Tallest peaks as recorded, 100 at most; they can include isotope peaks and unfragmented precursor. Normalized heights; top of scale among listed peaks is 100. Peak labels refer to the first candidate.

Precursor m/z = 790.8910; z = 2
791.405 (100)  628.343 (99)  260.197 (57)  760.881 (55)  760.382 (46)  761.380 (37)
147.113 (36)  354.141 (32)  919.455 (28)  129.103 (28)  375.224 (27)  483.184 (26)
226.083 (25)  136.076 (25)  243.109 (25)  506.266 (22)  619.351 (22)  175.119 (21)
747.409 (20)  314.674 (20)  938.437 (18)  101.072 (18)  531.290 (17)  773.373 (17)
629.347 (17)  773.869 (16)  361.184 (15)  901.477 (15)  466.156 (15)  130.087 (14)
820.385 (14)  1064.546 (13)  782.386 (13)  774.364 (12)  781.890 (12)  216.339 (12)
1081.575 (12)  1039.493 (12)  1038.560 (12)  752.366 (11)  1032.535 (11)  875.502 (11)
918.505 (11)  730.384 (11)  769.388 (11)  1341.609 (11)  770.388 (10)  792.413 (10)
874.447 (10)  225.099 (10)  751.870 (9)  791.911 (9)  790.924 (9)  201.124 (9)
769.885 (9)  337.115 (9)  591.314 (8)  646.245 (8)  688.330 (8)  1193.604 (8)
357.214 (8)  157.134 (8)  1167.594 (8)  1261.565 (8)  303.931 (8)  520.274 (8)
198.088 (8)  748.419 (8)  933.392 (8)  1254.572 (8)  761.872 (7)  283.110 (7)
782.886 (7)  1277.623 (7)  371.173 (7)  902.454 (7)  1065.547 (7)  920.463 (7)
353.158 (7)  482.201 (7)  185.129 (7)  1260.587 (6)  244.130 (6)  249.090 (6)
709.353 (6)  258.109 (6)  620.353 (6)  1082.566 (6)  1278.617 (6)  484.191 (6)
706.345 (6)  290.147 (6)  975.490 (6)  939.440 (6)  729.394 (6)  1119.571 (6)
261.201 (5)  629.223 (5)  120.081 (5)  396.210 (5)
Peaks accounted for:
147.113 → y(1)
260.197 → y(2)
375.224 → y(3)
506.266 → y(4)
619.351 → y(5)
747.409 → y(6)
918.505 → y(7)
1081.575 → y(8)
243.109 → b(2)
129.103 → y(1)-H2O
130.087 → y(1)-NH3
357.214 → y(3)-H2O
729.394 → y(6)-H2O
730.384 → y(6)-NH3
901.477 → y(7)-NH3
1064.546 → y(8)-NH3
225.099 → b(2)-H2O
226.083 → b(2)-NH3
353.158 → b(3)-H2O
354.141 → b(3)-NH3
482.201 → b(4)-H2O
483.184 → b(4)-NH3
646.245 → b(5)-NH3
101.072 → a(1)
781.890 → precursor-H2O 2+
136.076 → immonium Y
261.201 → y(2) isotope
484.191 → b(4)-NH3 isotope
620.353 → y(5) isotope
782.386 → precursor-H2O 2+ isotope
782.886 → precursor-H2O 2+ 2nd isotope
1065.547 → y(8)-NH3 isotope
Best match: QNQEYK(carb)QLMDIK
Probability: 0.90
Chemical formula: C67H109N19O23S
Monoisotopic mass: 1579.7664 Da
Precursor error: +0.6 ppm
Neutral mass: 1579.767 Da

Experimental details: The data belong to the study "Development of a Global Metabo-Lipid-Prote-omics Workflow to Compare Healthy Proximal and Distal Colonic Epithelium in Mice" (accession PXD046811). Species sampled: Mus musculus. Experimental condition: genotype: wild type; health: healthy. Protease used: trypsin. Recorded with HCD fragmentation (instrument: Q Exactive HF-X).